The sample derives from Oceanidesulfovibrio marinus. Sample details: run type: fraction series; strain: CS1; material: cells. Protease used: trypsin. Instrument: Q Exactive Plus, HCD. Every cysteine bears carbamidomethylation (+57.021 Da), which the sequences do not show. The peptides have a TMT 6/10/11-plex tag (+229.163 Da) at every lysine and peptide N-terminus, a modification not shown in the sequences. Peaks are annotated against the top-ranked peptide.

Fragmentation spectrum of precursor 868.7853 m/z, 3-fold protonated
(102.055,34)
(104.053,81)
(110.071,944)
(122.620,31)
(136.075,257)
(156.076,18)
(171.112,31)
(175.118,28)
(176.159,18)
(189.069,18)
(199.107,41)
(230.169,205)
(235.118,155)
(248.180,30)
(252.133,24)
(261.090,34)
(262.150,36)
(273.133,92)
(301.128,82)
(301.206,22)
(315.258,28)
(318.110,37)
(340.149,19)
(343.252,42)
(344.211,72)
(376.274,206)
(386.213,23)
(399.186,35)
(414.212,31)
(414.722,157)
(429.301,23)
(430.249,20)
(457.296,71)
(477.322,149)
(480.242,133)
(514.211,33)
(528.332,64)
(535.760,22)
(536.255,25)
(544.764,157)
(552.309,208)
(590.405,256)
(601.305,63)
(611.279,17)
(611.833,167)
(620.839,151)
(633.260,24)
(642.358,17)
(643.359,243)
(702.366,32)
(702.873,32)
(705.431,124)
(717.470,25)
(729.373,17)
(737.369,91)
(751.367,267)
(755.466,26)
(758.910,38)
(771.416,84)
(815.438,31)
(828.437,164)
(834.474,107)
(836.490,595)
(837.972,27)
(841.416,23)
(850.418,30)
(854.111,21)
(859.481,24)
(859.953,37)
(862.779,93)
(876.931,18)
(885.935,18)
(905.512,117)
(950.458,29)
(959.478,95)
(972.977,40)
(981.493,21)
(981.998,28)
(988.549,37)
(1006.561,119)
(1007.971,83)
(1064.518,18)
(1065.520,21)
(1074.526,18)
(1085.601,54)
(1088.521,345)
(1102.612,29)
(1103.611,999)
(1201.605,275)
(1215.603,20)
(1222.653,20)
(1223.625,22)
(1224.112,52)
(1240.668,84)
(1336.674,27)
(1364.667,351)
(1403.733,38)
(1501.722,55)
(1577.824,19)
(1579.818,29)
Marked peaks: 102.055 imm(E) | 104.053 imm(M) | 110.071 imm(H) | 136.075 imm(Y) | 171.112 int(PT-CO) | 189.069 int(GM) | 199.107 int(PT) | 230.169 cleaved tag | 235.118 int(HP) | 261.090 int(ME) | 273.133 int(YH-CO) | 301.128 int(YH) | 318.110 int(GME) | 344.211 b1 | 376.274 y1 | 399.186 int(PTAE) | 414.212 int(IYH) | 429.301 a2 | 457.296 b2 | 477.322 y2 | 514.211 int(PTAED) | 528.332 b3 | 552.309 y8²⁺ | 590.405 y3 | 611.833 y9-H2O²⁺ | 620.839 y9²⁺ | 643.359 b4 | 702.366 y10²⁺ | 702.873 y10²⁺ iso1 | 705.431 y4 | 751.367 b11²⁺ | 758.910 y11²⁺ | 771.416 b5 | 828.437 b6 | 834.474 y5 | 841.416 b13-H2O²⁺ | 850.418 b13²⁺ | 862.779 precursor-H2O³⁺ | 876.931 b14-H2O²⁺ | 885.935 b14²⁺ | 905.512 y6 | 950.458 b15²⁺ | 959.478 b7 | 972.977 y15-NH3²⁺ | 981.493 y15²⁺ | 981.998 y15²⁺ iso1 | 988.549 y7-H2O | 1006.561 y7 | 1007.971 b16²⁺ | 1064.518 b17²⁺ | 1065.520 y17-H2O²⁺ | 1074.526 y17²⁺ | 1085.601 y8-H2O | 1088.521 b8 | 1103.611 y8 | 1201.605 b9 | 1222.653 y9-H2O | 1240.668 y9 | 1336.674 a10 | 1364.667 b10 | 1403.733 y10 | 1501.722 b11
Rank 1: NLADQGMEIYHPTAEDLTK
Confidence: 99%
Alternative assignments: none
PTMs: only the fixed ones | Monoisotopic mass: 2603.3307 Da | Precursor mass error: +1.3 ppm | Matched intensity: 79% | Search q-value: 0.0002 | From protein: C4-dicarboxylate ABC transporter substrate-binding protein (DQK91_02430, A0A6P1ZLW4) | Protein positions: 284-302 | Species: Oceanidesulfovibrio marinus | Order not fixed by the main ion series: none